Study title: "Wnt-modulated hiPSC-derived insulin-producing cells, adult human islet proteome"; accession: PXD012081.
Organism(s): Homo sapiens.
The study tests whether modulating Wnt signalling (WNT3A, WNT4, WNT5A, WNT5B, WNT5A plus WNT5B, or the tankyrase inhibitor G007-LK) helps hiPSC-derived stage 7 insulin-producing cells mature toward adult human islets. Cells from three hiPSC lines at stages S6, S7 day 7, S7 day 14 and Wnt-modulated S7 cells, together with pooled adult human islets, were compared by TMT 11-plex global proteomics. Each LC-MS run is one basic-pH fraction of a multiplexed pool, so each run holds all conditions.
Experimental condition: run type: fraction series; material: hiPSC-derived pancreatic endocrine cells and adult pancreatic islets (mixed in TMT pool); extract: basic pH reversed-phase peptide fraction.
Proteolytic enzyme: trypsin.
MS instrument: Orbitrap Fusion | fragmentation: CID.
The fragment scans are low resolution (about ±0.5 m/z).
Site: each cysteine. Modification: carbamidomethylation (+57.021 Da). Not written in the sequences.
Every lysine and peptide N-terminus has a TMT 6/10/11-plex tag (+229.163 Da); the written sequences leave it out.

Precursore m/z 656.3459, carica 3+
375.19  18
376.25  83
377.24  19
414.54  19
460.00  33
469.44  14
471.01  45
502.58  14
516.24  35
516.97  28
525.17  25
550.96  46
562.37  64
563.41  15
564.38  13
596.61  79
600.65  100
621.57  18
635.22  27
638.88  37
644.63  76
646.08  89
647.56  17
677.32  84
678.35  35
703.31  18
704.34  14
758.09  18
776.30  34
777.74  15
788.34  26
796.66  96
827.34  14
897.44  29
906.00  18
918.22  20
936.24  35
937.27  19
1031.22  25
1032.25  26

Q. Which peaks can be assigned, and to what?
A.
376.25,y1
562.37,y2
677.32,y3
776.30,y4
936.24,y5
525.17,y6(2+)
918.22,b6
460.00,b6(2+)
516.24,b7(2+)
596.61,b8(2+)
646.08,b9(2+)
796.66,b11(2+)
377.24,y1+i
563.41,y2+i
678.35,y3+i
937.27,y5+i

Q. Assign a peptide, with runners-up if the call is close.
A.
* VESVNCICVDWK (confidence 0.99)

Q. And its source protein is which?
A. Pancreatic triacylglycerol lipase (PNLIP, P16233), residues 113 to 124.

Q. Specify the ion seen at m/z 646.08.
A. m/z 646.08, ion b9(2+), the first 9 residues (VESVNCICV), charge 2+.

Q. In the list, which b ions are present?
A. b6, b7, b8, b9 and b11.

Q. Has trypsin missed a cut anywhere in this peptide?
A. There are none.